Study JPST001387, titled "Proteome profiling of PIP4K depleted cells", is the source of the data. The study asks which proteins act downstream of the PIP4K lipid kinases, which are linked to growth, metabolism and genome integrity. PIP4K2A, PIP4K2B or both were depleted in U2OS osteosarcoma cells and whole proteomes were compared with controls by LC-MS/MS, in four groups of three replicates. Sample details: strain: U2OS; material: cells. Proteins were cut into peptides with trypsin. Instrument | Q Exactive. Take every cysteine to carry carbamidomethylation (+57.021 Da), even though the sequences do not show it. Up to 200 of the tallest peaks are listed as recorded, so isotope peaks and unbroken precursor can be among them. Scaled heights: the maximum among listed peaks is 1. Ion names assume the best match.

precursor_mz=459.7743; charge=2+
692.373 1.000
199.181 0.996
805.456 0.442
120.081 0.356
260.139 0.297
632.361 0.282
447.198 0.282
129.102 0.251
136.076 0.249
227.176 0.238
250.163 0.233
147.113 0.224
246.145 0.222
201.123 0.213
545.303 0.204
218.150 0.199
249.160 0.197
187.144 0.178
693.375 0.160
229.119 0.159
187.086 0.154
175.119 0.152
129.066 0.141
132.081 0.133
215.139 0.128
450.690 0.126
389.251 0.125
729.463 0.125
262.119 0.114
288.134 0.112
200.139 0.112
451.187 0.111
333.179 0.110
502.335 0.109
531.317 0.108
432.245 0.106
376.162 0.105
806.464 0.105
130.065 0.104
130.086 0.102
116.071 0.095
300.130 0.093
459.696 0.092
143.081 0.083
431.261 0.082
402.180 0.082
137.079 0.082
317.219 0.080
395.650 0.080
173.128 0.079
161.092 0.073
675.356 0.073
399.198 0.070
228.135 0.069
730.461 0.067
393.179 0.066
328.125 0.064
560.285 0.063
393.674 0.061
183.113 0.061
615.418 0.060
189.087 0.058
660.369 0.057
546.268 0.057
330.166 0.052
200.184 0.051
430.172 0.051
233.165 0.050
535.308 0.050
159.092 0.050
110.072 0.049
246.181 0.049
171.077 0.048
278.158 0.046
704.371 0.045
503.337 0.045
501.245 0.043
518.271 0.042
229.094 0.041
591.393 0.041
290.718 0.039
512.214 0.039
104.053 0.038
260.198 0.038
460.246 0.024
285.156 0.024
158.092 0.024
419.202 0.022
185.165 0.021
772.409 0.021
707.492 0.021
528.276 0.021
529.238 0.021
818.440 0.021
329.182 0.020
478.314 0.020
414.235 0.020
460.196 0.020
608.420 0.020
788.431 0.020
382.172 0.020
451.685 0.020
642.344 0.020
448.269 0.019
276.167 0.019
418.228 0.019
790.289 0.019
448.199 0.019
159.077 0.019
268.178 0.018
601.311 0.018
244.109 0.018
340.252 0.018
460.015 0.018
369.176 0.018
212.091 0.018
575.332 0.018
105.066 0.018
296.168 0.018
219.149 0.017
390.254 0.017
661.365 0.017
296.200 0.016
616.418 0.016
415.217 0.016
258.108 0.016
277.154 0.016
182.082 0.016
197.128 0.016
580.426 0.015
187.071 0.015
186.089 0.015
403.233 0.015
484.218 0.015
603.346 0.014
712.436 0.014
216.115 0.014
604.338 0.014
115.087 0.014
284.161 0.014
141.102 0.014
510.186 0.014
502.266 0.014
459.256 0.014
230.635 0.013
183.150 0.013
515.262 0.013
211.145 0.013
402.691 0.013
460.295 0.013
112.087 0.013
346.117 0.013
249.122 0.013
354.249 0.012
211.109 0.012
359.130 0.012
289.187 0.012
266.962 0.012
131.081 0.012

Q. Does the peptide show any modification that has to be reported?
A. No reportable modification.

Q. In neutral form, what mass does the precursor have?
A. Neutral mass = 2 × (m/z − 1.00728) = 917.534 Da.

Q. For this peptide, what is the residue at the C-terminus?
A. Lysine [K].

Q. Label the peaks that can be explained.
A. 120.081 immonium F, 129.102 y1-H2O, 130.086 y1-NH3, 147.113 y1, 199.181 a2, 200.184 a2 13C, 227.176 b2, 246.181 y2, 285.156 int(NAV), 300.130 int(NNA), 317.219 y3, 376.162 int(FNN), 399.198 int(NNAV), 403.233 y7(2+), 414.235 y4-NH3, 431.261 y4, 447.198 int(FNNA), 448.199 int(FNNA) 13C, 528.276 y5-NH3, 545.303 y5, 692.373 y6, 693.375 y6 13C, 788.431 y7-NH3, 805.456 y7, 806.464 y7 13C

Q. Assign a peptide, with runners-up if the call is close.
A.
#1 ILFNNAVK [secure, 99%]
Probable second peptide in the scan: TWTVVDAK (2+), giving 218.150 y2, 288.134 b2, 333.179 y3, 432.245 y4, 531.317 y5, 632.361 y6, 818.440 y7